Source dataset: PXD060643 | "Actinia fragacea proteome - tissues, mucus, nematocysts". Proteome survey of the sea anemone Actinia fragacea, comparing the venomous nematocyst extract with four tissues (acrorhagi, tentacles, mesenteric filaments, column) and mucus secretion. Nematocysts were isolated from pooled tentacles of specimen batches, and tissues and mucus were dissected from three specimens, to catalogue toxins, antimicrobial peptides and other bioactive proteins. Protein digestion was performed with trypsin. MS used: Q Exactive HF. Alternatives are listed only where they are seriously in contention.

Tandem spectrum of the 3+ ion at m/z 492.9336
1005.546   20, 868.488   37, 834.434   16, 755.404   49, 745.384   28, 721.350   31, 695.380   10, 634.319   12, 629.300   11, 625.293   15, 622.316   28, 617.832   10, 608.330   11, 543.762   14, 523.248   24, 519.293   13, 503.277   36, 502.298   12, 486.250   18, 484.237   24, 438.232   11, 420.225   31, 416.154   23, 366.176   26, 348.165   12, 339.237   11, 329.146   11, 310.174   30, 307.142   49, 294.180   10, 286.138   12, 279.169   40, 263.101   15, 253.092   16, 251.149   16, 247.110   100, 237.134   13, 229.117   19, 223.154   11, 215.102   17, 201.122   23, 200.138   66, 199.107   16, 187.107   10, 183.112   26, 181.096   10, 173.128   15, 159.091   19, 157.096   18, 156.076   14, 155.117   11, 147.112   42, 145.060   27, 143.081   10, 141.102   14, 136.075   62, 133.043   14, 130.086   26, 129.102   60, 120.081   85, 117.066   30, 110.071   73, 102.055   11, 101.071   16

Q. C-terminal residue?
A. It is lysine (K).

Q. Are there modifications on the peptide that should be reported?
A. No modification to report.

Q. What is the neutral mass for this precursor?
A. 1475.779 Da, the result of (m/z minus 1.00728) times 3.

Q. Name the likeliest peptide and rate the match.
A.
1. SGVEVHLGFLQYK | firm

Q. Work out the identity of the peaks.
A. 147.112 y1; 310.174 y2; 438.232 y3; 755.404 y6; 868.488 y7; 1005.546 y8; 503.277 y8++; 695.380 y12++; 145.060 b2; 129.102 y1-H2O; 130.086 y1-NH3; 420.225 y3-H2O; 608.330 y10-H2O++; 117.066 a2; 286.138 int GVE; 348.165 int EVH-H2O; 366.176 int EVH; 101.071 Q immonium; 102.055 E immonium; 110.071 H immonium; 120.081 F immonium; 136.075 Y immonium